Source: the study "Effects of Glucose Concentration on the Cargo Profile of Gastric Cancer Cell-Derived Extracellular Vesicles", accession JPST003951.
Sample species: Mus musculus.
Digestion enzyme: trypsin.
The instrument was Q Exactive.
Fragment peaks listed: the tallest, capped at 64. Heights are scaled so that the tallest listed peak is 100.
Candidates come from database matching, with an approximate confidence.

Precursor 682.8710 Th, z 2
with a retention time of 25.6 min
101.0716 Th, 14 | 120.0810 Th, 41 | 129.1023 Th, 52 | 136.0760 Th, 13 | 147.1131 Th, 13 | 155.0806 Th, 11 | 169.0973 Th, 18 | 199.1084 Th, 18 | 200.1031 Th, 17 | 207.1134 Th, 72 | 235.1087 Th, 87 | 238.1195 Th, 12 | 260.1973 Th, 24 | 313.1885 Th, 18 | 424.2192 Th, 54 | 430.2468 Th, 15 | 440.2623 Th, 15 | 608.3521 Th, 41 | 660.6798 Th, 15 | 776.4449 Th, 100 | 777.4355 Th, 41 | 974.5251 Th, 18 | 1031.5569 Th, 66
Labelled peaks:
| m/z | ion |
|---|---|
| 440.2623 | y4 |
| 608.3521 | y6 |
| 776.4449 | y8 |
| 974.5251 | y10 |
| 1031.5569 | y11 |
| 235.1087 | b2 |
| 430.2468 | y9-18^2 |
| 207.1134 | a2 |
| 155.0806 | internal-GP |
| 169.0973 | internal-PA |
| 199.1084 | internal-PT |
| 120.0810 | immonium F |
Hits:
1. SFVGPTPAPAPAPR (confidence 0.90)
Modifications: none | Calculated monoisotopic mass: 1363.7248 Da | Precursor mass error: +1.9 ppm | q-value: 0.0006 | Protein match: Phosphatase and actin regulator 4 (Phactr4, Q501J7) | Location: 217-230 | Precursor neutral mass: 1363.727 Da | Order not fixed by the main ion series: S1-F2, P5-T6, P7-A8, P9-A10, P11-R14